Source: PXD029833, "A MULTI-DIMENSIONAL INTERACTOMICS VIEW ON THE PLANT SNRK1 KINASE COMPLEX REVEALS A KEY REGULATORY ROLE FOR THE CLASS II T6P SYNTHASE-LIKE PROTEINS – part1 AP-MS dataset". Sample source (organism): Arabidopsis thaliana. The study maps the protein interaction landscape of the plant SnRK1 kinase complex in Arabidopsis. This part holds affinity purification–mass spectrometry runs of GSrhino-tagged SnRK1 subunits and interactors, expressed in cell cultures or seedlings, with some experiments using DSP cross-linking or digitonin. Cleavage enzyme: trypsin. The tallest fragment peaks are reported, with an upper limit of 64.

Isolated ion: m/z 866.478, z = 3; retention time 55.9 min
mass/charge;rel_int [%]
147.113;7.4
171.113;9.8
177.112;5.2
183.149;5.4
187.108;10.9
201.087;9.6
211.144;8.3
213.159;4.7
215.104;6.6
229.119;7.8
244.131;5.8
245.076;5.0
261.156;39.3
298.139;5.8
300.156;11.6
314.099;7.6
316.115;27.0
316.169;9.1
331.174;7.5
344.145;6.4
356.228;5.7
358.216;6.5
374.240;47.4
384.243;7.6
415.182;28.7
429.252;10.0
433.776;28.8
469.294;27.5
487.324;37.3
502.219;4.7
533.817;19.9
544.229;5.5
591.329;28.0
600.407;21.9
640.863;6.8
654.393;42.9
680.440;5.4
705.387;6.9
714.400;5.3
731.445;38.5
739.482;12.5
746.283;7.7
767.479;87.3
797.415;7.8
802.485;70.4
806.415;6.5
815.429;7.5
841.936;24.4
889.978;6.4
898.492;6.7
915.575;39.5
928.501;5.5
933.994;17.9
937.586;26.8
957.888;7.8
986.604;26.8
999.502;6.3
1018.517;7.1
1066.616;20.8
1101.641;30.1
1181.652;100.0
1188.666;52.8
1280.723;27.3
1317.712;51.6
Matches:
* SSRPLLIVAEDVESDALAMLILNK - 0.99
Monoisotopic mass: 2596.4146 Da
Explained intensity: 92%
Backbone bonds with an ion: 19 of 23
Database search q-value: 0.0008
Observed mass: 2596.412 Da
Residues whose order the peaks leave open: S1-R3, P4-L6
Identified fragments: y1 147.113 | y2 261.156 | y3 374.240 | y4 487.324 | y5 600.407 | y6 731.445 | y7 802.485 | y8 915.575 | y9 986.604 | y10 1101.641 | y11 1188.666 | y12 1317.712 | b3 331.174 | b6 654.393 | b7 767.479 | b7^2 384.243 | b8^2 433.776 | b9 937.586 | b9^2 469.294 | b10 1066.616 | b10^2 533.817 | b11 1181.652 | b11^2 591.329 | b12 1280.723 | b12^2 640.863 | b13^2 705.387 | b15^2 806.415 | b16^2 841.936 | b18^2 933.994 | y2-NH3 244.131 | y3-H2O 356.228 | b15-H2O^2 797.415 | a7 739.482 | VA internal 171.113 | PL-CO internal 183.149 | DV-CO internal 187.108 | AE internal 201.087 | PL internal 211.144 | IV internal 213.159 | DV internal 215.104 | VE internal 229.119 | ED internal 245.076 | VAE internal 300.156 | AED internal 316.115 | LAM internal 316.169 | EDV internal 344.145 | MLI internal 358.216 | VAED internal 415.182 | LAML internal 429.252